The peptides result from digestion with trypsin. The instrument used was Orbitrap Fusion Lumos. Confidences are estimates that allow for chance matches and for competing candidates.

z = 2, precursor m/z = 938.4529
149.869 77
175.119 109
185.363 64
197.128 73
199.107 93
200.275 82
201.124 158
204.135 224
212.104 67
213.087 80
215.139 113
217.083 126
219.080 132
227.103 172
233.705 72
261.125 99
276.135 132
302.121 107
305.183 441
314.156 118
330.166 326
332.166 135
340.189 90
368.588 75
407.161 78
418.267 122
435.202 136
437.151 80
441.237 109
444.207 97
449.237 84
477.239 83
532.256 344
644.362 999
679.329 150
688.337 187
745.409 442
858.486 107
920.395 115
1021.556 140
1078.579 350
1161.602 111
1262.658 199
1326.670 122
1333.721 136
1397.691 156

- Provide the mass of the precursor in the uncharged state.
  With 1.00728 as the proton mass, (m/z − 1.00728) × 2 = 1874.891 Da.

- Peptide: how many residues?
  17 residues long.

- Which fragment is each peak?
  int IT-H2O 197.128
int TP 199.107
b2 201.124
y2 204.135
int IT 215.139
int SM 219.080
int PE 227.103
y3 305.183
b3-H2O 314.156
b3 332.166
int PEI 340.189
y4 418.267
int SMM[+15.9949]A 437.151
int ITPE 441.237
y6 644.362
y7 745.409
y8 858.486
y9 1021.556
y10 1078.579
y12-CH4SO 1262.658
y12 1326.670
y13 1397.691

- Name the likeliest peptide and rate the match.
  ISMM[+15.9949]ATM[+15.9949]GYITPEITGK, 98%

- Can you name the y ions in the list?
  y2, y3, y4, y6, y7, y8, y9, y10, y12 and y13.

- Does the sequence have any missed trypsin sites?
  No, none.

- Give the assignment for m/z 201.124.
  m/z 201.124 is due to b2, that is, the first 2 residues (IS), charge 1+.